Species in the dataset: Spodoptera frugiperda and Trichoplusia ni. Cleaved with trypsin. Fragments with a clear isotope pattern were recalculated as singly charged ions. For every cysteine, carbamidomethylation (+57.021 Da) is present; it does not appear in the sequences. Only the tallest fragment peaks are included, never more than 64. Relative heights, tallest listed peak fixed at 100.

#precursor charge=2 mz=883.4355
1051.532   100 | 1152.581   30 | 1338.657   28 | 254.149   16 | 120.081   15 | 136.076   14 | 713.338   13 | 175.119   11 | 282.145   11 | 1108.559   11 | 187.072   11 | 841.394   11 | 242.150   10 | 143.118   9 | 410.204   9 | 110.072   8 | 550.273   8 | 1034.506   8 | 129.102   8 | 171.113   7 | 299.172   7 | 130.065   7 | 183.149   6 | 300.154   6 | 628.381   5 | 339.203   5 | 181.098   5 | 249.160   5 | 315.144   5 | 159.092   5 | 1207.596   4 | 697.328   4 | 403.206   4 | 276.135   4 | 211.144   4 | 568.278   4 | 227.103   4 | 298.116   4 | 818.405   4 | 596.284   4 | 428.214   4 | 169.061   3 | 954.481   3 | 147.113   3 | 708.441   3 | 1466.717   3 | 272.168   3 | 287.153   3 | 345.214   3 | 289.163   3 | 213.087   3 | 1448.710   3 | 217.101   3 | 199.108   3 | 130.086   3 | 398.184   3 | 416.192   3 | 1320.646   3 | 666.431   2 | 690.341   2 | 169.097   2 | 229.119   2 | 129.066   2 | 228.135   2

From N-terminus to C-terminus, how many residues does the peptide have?
14 residues long.

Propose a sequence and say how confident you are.
EGIQWTPIQYFNNR 0.99

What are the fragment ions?
- 175.119: y1
- 289.163: y2
- 403.206: y3
- 550.273: y4
- 713.338: y5
- 841.394: y6
- 954.481: y7
- 1051.532: y8
- 1152.581: y9
- 1338.657: y10
- 1466.717: y11
- 187.072: b2
- 300.154: b3
- 428.214: b4
- 1034.506: y8-NH3
- 568.278: y9-NH3++
- 1320.646: y10-H2O
- 1448.710: y11-H2O
- 169.061: b2-H2O
- 282.145: b3-H2O
- 410.204: b4-H2O
- 596.284: b5-H2O
- 697.328: b6-H2O
- 143.118: internal GI-CO
- 171.113: internal GI
- 181.098: internal TP-H2O
- 183.149: internal PI-CO
- 199.108: internal TP
- 211.144: internal PI
- 242.150: internal IQ
- 287.153: internal QW-CO
- 299.172: internal GIQ
- 315.144: internal QW
- 339.203: internal PIQ
- 398.184: internal QWT-H2O
- 416.192: internal QWT
- 120.081: imm F
- 136.076: imm Y
- 159.092: imm W

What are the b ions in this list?
b2, b3 and b4.

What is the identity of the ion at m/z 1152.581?
That peak, m/z 1152.581, is y9: the last 9 residues (TPIQYFNNR), charge 1+.

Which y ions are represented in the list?
y1, y2, y3, y4, y5, y6, y7, y8, y9, y10 and y11.

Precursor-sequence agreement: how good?
The error is -1.1 ppm, given a calculated m/z of 883.4365.